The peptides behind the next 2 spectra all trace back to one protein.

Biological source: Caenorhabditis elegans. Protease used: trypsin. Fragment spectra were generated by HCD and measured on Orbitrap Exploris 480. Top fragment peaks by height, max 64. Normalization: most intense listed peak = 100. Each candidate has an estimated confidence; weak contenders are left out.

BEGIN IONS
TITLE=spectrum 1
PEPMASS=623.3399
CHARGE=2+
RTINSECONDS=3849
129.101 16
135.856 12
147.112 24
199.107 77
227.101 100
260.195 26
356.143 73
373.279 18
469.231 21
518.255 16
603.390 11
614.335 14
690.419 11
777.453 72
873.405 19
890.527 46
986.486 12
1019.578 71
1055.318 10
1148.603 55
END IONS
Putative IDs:
1) PEEISSMVLLK (confidence 0.99)
Fragment ions: y1-H2O+ (129.101) | y1+ (147.112) | a2+ (199.107) | b2+ (227.101) | y2+ (260.195) | b3+ (356.143) | y3+ (373.279) | b4+ (469.231) | y5+ (603.390) | precursor-H2O++ (614.335) | y6+ (690.419) | y7+ (777.453) | b8+ (873.405) | y8+ (890.527) | b9+ (986.486) | y9+ (1019.578) | y10+ (1148.603)

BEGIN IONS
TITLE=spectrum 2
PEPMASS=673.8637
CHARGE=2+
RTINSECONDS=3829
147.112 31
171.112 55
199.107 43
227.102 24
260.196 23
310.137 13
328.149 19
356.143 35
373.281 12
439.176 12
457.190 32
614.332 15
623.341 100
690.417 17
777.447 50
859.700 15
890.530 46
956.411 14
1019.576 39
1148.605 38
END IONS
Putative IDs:
1) TPEEISSMVLLK (confidence 0.99)
Fragment ions: y1+ (147.112) | a2+ (171.112) | b2+ (199.107) | PE internal (227.102) | y2+ (260.196) | b3-H2O+ (310.137) | b3+ (328.149) | PEE internal (356.143) | y3+ (373.281) | b4-H2O+ (439.176) | b4+ (457.190) | y11-H2O++ (614.332) | y11++ (623.341) | y6+ (690.417) | y7+ (777.447) | y8+ (890.530) | y9+ (1019.576) | y10+ (1148.605)

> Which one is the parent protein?
Heat shock protein hsp-1 (hsp-1, P09446).

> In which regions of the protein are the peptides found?
TPEEISSMVLLK (116-127), PEEISSMVLLK (117-127).

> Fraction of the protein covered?
Coverage: 12 of 640 residues, 2%.